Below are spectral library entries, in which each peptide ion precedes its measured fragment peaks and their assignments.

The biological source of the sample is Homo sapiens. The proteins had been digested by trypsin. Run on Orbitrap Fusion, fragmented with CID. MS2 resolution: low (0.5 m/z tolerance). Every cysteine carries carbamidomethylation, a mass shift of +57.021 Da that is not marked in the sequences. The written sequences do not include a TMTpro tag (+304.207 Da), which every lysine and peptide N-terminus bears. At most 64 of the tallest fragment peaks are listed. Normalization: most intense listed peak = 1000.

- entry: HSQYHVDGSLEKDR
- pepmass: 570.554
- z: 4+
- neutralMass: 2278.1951
Mass, I(rel), ion
175.07, 50, y1
273.48, 43, 
320.28, 82, 
329.24, 141, b3++
361.58, 58, 
362.45, 41, 
410.65, 100, b4++ or b8+++
411.40, 43, 
442.31, 78, b1
465.42, 217, 
466.45, 45, 
470.28, 48, 
479.35, 403, b5++
480.15, 42, 
487.47, 334, y10+++
514.23, 41, 
515.04, 125, 
521.90, 42, 
528.64, 73, 
529.33, 214, b2
531.24, 36, 
541.83, 134, y11+++
548.51, 56, 
549.59, 51, 
553.03, 40, 
554.91, 331, y7++
555.67, 78, 
561.89, 155, 
563.32, 50, 
565.88, 44, 
577.60, 38, 
586.50, 157, b7++
587.34, 58, 
607.52, 62, 
611.62, 38, 
612.63, 579, y8++
613.64, 244, 
614.70, 36, 
639.42, 44, b3-H2O
649.22, 85, 
657.31, 125, b3
658.56, 58, 
659.37, 40, 
662.09, 748, y9++
662.93, 82, 
663.65, 39, 
684.18, 37, 
696.81, 120, 
701.78, 67, 
702.80, 1000, b13+++
707.30, 377, 
708.36, 519, 
709.29, 558, 
710.21, 57, 
712.18, 36, 
717.54, 59, 
730.59, 361, y10++
731.53, 110, 
779.62, 77, b11++
812.06, 213, y11++
813.06, 84, 
820.50, 161, b4
821.46, 70, b4 13C
919.67, 58, y13++
Est. probability: 99%

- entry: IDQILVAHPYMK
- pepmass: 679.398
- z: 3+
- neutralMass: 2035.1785
Mass, I(rel), ion
444.28, 256, 
451.31, 417, y1
481.49, 226, 
490.29, 159, 
493.56, 156, 
529.18, 106, 
533.38, 156, b2
560.39, 196, 
582.39, 153, y2
583.77, 260, 
584.82, 248, 
595.24, 150, 
597.97, 545, b8++
610.77, 159, 
653.21, 353, 
655.91, 142, 
658.23, 157, 
659.10, 154, 
661.41, 206, b3
662.21, 226, 
664.43, 123, 
665.84, 213, 
667.52, 361, 
668.55, 282, 
670.50, 219, 
671.26, 159, 
672.26, 122, 
701.56, 115, 
707.18, 109, 
715.42, 120, 
716.64, 107, 
717.79, 167, 
728.61, 128, 
737.63, 164, 
741.93, 182, 
745.25, 228, 
746.58, 169, 
748.63, 135, 
752.61, 115, y10++
755.65, 136, 
767.40, 174, 
768.76, 132, 
771.88, 219, 
774.52, 191, b4
786.73, 118, 
791.68, 105, 
793.55, 196, b11++
807.71, 146, 
810.93, 109, 
818.72, 123, 
828.80, 186, 
842.48, 1000, y4
843.51, 435, y4 13C
844.40, 170, 
887.64, 250, b5
903.25, 137, 
917.64, 111, 
938.88, 252, 
939.69, 215, 
940.85, 578, 
941.75, 247, 
986.64, 187, b6
1057.63, 473, b7
1058.56, 224, b7 13C
Est. probability: 99%